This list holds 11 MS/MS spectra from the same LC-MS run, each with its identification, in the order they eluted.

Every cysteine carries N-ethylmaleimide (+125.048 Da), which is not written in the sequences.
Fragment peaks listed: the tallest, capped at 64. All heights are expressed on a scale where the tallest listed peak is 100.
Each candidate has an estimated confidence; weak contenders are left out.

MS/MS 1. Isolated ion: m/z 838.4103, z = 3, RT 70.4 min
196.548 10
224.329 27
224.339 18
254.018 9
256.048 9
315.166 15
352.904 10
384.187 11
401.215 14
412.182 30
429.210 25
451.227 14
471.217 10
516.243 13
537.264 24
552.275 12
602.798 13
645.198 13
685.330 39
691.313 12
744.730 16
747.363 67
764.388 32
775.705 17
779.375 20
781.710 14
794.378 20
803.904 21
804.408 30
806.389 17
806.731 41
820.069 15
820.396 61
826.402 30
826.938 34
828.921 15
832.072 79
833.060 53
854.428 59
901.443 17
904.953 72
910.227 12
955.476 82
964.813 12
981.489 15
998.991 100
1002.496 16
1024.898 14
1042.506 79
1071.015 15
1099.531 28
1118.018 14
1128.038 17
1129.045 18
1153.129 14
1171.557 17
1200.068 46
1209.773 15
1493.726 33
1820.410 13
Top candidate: IGSGNSSTTTITTSTTTHQVTSSSR via the M+1 peak
Certainty: confident, 99%
Molecular formula: C99H170N32O44; Bond coverage: 17 of 24; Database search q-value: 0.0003; Precursor neutral mass: 2512.209 Da (M+1 peak)
Fragment assignments:
b4: 315.17
a5: 401.22
b5-NH3: 412.18
b5: 429.21
y8²⁺: 451.23
b6: 516.24
y5: 537.26
y10²⁺: 552.28
y11²⁺: 602.80
y14²⁺: 747.36
y7: 764.39
y15²⁺: 803.90
y15²⁺+i: 804.41
p-H2O³⁺: 832.07
y16²⁺: 854.43
y8: 901.44
y17²⁺: 904.95
y18²⁺: 955.48
y19²⁺: 998.99
y9: 1002.50
y20²⁺: 1042.51
y21²⁺: 1099.53
y22²⁺: 1128.04
y23²⁺: 1171.56
y24²⁺: 1200.07
y14: 1493.73

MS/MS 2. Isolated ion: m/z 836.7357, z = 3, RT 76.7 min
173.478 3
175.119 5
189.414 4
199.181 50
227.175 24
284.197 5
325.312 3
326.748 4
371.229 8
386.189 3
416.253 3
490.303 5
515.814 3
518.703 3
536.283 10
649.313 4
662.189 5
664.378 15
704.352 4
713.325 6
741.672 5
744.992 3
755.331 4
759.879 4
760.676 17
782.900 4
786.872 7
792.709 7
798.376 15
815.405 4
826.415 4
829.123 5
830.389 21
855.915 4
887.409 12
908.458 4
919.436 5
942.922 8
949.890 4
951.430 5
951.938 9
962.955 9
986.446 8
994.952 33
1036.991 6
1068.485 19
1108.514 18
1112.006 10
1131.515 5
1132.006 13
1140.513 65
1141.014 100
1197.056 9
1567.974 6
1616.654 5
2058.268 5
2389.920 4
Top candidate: ILGSFSQNSTSSNM[+15.9949]KEDKPTYR via the M+2 peak
Certainty: confident, 99%
Molecular formula: C105H168N30O39S; Bond coverage: 13 of 21; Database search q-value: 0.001; Precursor neutral mass: 2507.185 Da (M+2 peak)
Fragment assignments:
y1: 175.12
a2: 199.18
b2: 227.18
b3: 284.20
b4: 371.23
y4: 536.28
y10²⁺: 649.31
y5: 664.38
y19³⁺: 741.67
y20³⁺: 760.68
y13²⁺: 786.87
y21³⁺: 798.38
y14²⁺: 830.39
y15²⁺: 887.41
y16-CH4SO²⁺: 919.44
y16-NH3²⁺: 942.92
y16²⁺: 951.43
y16²⁺+i: 951.94
y17-CH4SO²⁺: 962.96
y17-NH3²⁺: 986.45
y17²⁺: 994.95
y18²⁺: 1068.49
y20-CH4SO²⁺: 1108.51
y19²⁺: 1112.01
y20-H2O²⁺: 1131.52
y20-NH3²⁺: 1132.01
y20²⁺: 1140.51
y20²⁺+i: 1141.01
y21²⁺: 1197.06

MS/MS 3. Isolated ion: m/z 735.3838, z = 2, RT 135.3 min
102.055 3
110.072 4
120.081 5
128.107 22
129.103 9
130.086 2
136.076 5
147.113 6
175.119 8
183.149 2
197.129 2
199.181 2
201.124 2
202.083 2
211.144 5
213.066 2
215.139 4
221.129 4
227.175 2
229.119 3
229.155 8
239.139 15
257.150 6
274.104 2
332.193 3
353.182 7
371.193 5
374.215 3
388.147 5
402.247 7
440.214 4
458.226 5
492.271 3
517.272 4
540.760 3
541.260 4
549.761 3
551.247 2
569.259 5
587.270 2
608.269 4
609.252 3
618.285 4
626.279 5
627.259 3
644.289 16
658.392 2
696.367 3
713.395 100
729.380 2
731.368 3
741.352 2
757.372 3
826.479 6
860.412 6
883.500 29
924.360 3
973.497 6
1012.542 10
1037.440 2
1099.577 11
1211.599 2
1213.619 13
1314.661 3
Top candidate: [+42.0106]-LTNSEGIPVDNLR
Certainty: probable, 90%
Molecular formula: C62H104N18O23; Bond coverage: 10 of 12; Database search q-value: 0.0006; Precursor neutral mass: 1468.753 Da
Fragment assignments:
immonium E: 102.06
a1: 128.11
y1: 175.12
int. IP-CO: 183.15
int. PV: 197.13
int. NS: 202.08
int. IP: 211.14
a2: 229.16
b2-H2O: 239.14
b2: 257.15
int. SEG: 274.10
b3-H2O: 353.18
b3: 371.19
int. NSEG: 388.15
y3: 402.25
b4-H2O: 440.21
b4: 458.23
y4: 517.27
b5-H2O: 569.26
b5: 587.27
b6-H2O: 626.28
b6-NH3: 627.26
b6: 644.29
y6-NH3: 696.37
y6: 713.40
a7: 729.38
b7: 757.37
y7: 826.48
y8: 883.50
y9: 1012.54
y10: 1099.58
y11: 1213.62
y12: 1314.66

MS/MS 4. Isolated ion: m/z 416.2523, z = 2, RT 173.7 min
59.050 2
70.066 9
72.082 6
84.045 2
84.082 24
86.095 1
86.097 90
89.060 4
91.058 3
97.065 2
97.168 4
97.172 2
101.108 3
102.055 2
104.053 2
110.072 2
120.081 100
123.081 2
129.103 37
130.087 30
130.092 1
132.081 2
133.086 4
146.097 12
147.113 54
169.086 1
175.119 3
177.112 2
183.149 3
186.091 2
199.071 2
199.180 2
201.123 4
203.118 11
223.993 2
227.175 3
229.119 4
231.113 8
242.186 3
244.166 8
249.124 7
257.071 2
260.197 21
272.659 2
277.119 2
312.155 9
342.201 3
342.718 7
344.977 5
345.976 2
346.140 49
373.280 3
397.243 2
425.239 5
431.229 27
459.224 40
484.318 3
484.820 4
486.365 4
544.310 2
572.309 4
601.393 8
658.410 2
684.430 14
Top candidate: [+26.0157]-FGDLILK
Certainty: probable, 85%
Bond coverage: 6 of 6; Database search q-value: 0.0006; Precursor neutral mass: 830.490 Da
Fragment assignments:
immonium K-NH3: 84.08
immonium L/I: 86.10
immonium K: 101.11
immonium F: 120.08
y1-H2O: 129.10
y1-NH3: 130.09
a1: 146.10
y1: 147.11
int. LI-CO: 199.18
int. DL-CO: 201.12
a2: 203.12
int. LI: 227.18
int. DL: 229.12
b2: 231.11
y2-H2O: 242.19
y2: 260.20
int. DLI: 342.20
b3: 346.14
y3: 373.28
a4: 431.23
b4: 459.22
y4: 486.37
a5: 544.31
b5: 572.31
y5: 601.39
y6: 658.41

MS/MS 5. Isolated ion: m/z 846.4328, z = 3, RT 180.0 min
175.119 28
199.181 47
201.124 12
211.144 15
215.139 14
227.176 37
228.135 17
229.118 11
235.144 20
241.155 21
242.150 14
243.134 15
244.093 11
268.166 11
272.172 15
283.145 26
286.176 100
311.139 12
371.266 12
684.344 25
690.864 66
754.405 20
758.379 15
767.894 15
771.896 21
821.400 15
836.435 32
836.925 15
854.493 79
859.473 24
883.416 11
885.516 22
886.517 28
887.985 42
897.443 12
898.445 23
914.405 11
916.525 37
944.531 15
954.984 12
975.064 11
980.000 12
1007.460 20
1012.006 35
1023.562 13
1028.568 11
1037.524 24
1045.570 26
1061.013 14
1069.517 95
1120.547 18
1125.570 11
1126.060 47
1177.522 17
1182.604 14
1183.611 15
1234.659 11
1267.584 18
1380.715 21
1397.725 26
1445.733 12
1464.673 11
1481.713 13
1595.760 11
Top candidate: TALIDGGLSLNTLM[+15.9949]LADNESEKSK via the M+1 peak
Certainty: confident, 99%
Molecular formula: C106H182N28O41S; Bond coverage: 12 of 23; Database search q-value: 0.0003; Precursor neutral mass: 2536.277 Da (M+1 peak)
Fragment assignments:
int. GGL: 228.14
b3-H2O: 268.17
b3: 286.18
y7: 821.40
y16²⁺: 898.45
y17²⁺: 954.98
y19-CH4SO²⁺: 980.00
y9: 1007.46
y19²⁺: 1012.01
y20-CH4SO²⁺: 1037.52
y20-NH3²⁺: 1061.01
y20²⁺: 1069.52
y10: 1120.55
y21²⁺: 1126.06
y22²⁺: 1182.60
y11: 1267.58
y13: 1481.71
y14: 1595.76

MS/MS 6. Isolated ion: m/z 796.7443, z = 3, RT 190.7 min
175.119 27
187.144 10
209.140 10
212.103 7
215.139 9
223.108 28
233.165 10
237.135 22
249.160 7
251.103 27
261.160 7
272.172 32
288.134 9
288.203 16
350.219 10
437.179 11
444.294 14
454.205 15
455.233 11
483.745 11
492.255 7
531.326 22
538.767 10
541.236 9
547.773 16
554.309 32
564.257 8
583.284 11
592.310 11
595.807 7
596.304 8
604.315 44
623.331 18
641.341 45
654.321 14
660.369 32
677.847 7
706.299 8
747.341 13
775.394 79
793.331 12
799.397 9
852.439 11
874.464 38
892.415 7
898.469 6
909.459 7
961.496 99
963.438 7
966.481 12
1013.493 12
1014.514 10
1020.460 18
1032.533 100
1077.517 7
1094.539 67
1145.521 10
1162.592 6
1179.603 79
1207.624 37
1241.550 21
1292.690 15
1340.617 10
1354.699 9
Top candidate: HVLGFSPNGGQLFASVDESGVLR via the M+2 peak
Certainty: confident, 99%
Molecular formula: C106H164N30O33; Bond coverage: 18 of 22; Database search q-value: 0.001; Precursor neutral mass: 2387.211 Da (M+2 peak)
Fragment assignments:
y1: 175.12
a2: 209.14
int. PN: 212.10
int. LF-CO: 233.17
b2: 237.14
int. LF: 261.16
y2: 288.20
b3: 350.22
y4: 444.29
int. PNGGQ: 454.21
b9²⁺: 455.23
b10²⁺: 483.75
y5: 531.33
b11-H2O²⁺: 538.77
b11²⁺: 547.77
b5: 554.31
b12-NH3²⁺: 595.81
b12-NH3²⁺+i: 596.30
b12²⁺: 604.32
b6-H2O: 623.33
b6: 641.34
y6: 660.37
b13²⁺: 677.85
y7: 775.39
b8: 852.44
y8: 874.46
b9: 909.46
y9: 961.50
b10: 966.48
y10-H2O: 1014.51
y10: 1032.53
b11-NH3: 1077.52
b11: 1094.54
y11: 1179.60
b12: 1207.62
y12: 1292.69
b13: 1354.70

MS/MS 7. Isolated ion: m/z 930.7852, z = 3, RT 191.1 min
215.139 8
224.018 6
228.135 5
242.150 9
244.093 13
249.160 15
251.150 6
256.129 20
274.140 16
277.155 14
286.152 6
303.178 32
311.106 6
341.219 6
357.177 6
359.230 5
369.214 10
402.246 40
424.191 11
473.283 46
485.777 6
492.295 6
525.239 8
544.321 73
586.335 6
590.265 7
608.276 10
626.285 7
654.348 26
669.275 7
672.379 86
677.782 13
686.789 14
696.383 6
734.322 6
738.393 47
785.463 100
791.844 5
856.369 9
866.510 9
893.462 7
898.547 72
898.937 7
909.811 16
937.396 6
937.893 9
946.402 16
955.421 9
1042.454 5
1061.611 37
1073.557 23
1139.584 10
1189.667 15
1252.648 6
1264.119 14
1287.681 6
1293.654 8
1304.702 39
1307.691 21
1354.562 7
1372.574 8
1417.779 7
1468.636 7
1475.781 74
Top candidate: IYM[+15.9949]TTTNNSDNTLDQYLLQAAVQR via the M+1 peak
Certainty: confident, 99%
Molecular formula: C118H189N33O43S; Bond coverage: 17 of 23; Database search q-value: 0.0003; Precursor neutral mass: 2789.334 Da (M+1 peak)
Fragment assignments:
int. TL: 215.14
int. VQ: 228.14
int. LQ: 242.15
int. DQ: 244.09
a2: 249.16
b2: 277.16
y2-NH3: 286.15
y2: 303.18
int. YM[+15.9949]: 311.11
int. LDQ: 357.18
y3: 402.25
b3: 424.19
y4: 473.28
b4: 525.24
y5: 544.32
b5-H2O: 608.28
b5: 626.29
y6: 672.38
y7: 785.46
y8: 898.55
b8: 955.42
b9: 1042.45
y9: 1061.61
y10: 1189.67
y11-NH3: 1287.68
y11: 1304.70
b12-H2O: 1354.56
b12: 1372.57
y12: 1417.78
b13-NH3: 1468.64

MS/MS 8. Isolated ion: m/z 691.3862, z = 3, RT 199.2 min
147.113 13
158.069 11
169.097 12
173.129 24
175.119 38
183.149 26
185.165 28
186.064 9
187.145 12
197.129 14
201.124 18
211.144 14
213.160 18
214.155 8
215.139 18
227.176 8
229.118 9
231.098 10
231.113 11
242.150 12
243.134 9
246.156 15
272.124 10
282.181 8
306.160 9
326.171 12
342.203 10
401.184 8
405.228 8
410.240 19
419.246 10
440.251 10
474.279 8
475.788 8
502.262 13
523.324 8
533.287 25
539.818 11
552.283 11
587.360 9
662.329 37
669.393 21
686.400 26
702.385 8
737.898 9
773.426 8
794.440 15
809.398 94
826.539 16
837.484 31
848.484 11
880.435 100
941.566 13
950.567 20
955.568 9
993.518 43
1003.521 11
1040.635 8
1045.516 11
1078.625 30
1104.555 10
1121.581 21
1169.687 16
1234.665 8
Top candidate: KTPLTQPALQLAFEQVMR via the M+1 peak
Certainty: confident, 99%
Molecular formula: C93H155N25O26S; Bond coverage: 11 of 17; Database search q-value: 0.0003; Precursor neutral mass: 2071.137 Da (M+1 peak)
Fragment assignments:
int. PA: 169.10
y1: 175.12
int. PL-CO: 183.15
int. LT-CO: 187.15
int. LT-H2O: 197.13
int. PL: 211.14
int. LQ-CO: 214.16
int. LT: 215.14
int. LQ: 242.15
int. PAL: 282.18
y2: 306.16
y3: 405.23
b8-H2O²⁺: 410.24
b8²⁺: 419.25
int. PLTQ: 440.25
b9²⁺: 475.79
b5-H2O: 523.32
y4: 533.29
b10²⁺: 539.82
y9-H2O²⁺: 552.28
y5: 662.33
b6: 669.39
y6: 809.40
b8: 837.48
y7: 880.44
b9: 950.57
y8: 993.52
b10: 1078.63
y9-NH3: 1104.56
y9: 1121.58
y10: 1234.67

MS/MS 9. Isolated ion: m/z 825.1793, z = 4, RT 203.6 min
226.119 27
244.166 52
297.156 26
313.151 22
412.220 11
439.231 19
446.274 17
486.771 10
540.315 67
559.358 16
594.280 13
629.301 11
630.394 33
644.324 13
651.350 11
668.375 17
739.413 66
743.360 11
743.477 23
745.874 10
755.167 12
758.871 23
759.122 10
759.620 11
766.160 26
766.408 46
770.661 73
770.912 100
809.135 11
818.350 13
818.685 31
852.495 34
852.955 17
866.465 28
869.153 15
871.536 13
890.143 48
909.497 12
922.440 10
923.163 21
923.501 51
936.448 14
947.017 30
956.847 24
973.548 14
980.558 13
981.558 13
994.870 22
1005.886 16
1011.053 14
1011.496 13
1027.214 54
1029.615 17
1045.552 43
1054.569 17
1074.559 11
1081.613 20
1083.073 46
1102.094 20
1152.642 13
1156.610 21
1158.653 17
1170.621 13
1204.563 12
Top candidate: TDPNTVAGSLHITGNLGDVM[+15.9949]KESAQIALTVAR via the M+2 peak
Certainty: probable, 90%
Close rivals: TDPN[+0.9840]TVAGSLHITGNLGDVM[+15.9949]KESAQIALTVAR via the M+1 peak [unlikely, 10%]
Molecular formula: C139H235N41O49S; Bond coverage: 18 of 31; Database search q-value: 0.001; Precursor neutral mass: 3296.688 Da (M+2 peak)
Fragment assignments for the leading candidate:
int. PNT: 313.15
int. PNTV: 412.22
y4: 446.27
y5: 559.36
y6: 630.39
y7: 743.48
y30⁴⁺: 770.66
y30⁴⁺+i: 770.91
y16²⁺: 852.96
y25³⁺: 866.47
y8: 871.54
y26³⁺: 890.14
y17²⁺: 909.50
y27³⁺: 923.16
y27³⁺+i: 923.50
y28³⁺: 956.85
y29³⁺: 994.87
y30³⁺: 1027.21
y10: 1029.62
y20²⁺: 1045.55
y21²⁺: 1102.09
y11: 1158.65
y22²⁺: 1170.62
b24-NH3²⁺: 1204.56

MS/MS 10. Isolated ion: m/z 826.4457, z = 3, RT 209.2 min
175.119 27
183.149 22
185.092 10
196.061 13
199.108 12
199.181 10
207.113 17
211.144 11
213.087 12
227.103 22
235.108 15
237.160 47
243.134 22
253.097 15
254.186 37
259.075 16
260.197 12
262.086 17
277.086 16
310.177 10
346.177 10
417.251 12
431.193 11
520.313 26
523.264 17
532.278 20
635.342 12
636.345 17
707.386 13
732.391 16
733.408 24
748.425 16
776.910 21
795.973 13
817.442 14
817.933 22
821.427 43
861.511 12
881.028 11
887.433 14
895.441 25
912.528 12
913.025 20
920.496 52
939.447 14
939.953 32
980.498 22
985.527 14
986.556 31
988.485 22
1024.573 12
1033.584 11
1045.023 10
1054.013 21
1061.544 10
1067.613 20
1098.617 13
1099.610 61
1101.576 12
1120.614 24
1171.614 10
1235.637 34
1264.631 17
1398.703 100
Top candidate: KLLSDAGSNVLIYLTGHGGDGFLK via the M+2 peak
Certainty: probable, 90%
Molecular formula: C112H179N29O34; Bond coverage: 8 of 23; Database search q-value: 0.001; Precursor neutral mass: 2476.315 Da (M+2 peak)
Fragment assignments:
y2: 260.20
y6: 636.35
y9: 887.43
b18²⁺: 920.50
b10: 985.53
y10: 988.49
b11: 1098.62
y11: 1101.58
y12: 1264.63

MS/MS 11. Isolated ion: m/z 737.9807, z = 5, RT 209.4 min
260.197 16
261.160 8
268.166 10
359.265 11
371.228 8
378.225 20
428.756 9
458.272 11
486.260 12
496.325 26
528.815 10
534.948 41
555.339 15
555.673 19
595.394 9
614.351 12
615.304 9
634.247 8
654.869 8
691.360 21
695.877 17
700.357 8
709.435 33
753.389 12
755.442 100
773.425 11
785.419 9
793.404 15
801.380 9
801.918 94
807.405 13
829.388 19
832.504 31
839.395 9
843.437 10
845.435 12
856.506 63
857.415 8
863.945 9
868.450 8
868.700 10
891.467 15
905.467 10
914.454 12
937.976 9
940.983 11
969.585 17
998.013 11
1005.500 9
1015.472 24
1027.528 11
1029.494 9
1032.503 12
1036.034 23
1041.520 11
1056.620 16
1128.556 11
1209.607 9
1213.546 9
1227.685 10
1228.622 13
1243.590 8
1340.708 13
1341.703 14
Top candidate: DVEDEKLWIDEKLPVANSPDYGNSLFNVHVLK via the M+2 peak
Certainty: confident, 99%
Molecular formula: C167H255N41O53; Bond coverage: 20 of 31; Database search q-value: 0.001; Precursor neutral mass: 3684.867 Da (M+2 peak)
Fragment assignments:
y2: 260.20
int. LF: 261.16
int. PVA: 268.17
y3: 359.27
int. EKL: 371.23
y7²⁺: 428.76
y4: 496.33
y9²⁺: 528.82
y14³⁺: 534.95
y5: 595.39
y11²⁺: 614.35
int. PDYGNS: 634.25
y12²⁺: 695.88
y6: 709.44
y13²⁺: 753.39
y14-NH3²⁺: 793.40
y14²⁺: 801.92
b13²⁺: 807.41
b7: 829.39
y15²⁺: 845.44
y7: 856.51
b15²⁺: 905.47
y17²⁺: 937.98
b16²⁺: 940.98
y8: 969.59
b17²⁺: 998.01
b8: 1015.47
y19-NH3²⁺: 1027.53
y19²⁺: 1036.03
b18²⁺: 1041.52
y9: 1056.62
b9: 1128.56
y11: 1227.69
p³⁺: 1228.62
b10: 1243.59

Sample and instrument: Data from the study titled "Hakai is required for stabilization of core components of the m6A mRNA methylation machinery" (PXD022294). The biological material was derived from Drosophila melanogaster. Sample details: strain: S2R+; material: cells; genotype: control knockdown (lacZ dsRNA). Enzyme used for proteolysis: trypsin. The fragmentation method was HCD, and the measurements were made on Q Exactive Plus.